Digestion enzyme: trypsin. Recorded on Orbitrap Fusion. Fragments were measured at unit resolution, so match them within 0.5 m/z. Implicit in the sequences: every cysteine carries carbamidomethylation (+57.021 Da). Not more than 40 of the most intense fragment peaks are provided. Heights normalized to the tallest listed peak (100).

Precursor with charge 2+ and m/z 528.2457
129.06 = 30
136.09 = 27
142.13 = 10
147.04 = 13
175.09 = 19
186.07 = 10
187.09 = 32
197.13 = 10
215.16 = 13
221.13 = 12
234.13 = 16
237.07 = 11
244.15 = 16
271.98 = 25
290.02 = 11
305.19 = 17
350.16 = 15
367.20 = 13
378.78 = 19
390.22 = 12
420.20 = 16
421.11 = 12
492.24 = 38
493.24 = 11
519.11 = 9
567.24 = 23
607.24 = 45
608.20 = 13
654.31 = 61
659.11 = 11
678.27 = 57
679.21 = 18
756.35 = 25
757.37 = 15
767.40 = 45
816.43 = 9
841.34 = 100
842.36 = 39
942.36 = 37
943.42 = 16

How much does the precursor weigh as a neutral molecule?
Subtract 1.00728 from the m/z and multiply the result by 2: 1054.477 Da.

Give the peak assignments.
{"y1 +R": 175.09, "y2 +D": 290.02, "y4 +AM": 492.24, "y5 +D": 607.24, "y6 +A": 678.27, "y7 +Y": 841.34, "y8 +T": 942.36, "b2 +LT": 215.16, "b2-H2O": 197.13, "a2": 187.09, "a3": 350.16, "parent-H2O++": 519.11, "Y immonium": 136.09, "y4 isotope": 493.24, "y5 isotope": 608.20, "y6 isotope": 679.21, "y7 isotope": 842.36, "y8 isotope": 943.42}

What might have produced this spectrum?
LTYADAMDR (99%)

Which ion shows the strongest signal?
The ion y7 gives the peak at m/z 841.34; it corresponds to the last 7 residues (YADAMDR), charge 1+.

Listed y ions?
y1, y2, y4, y5, y6, y7 and y8.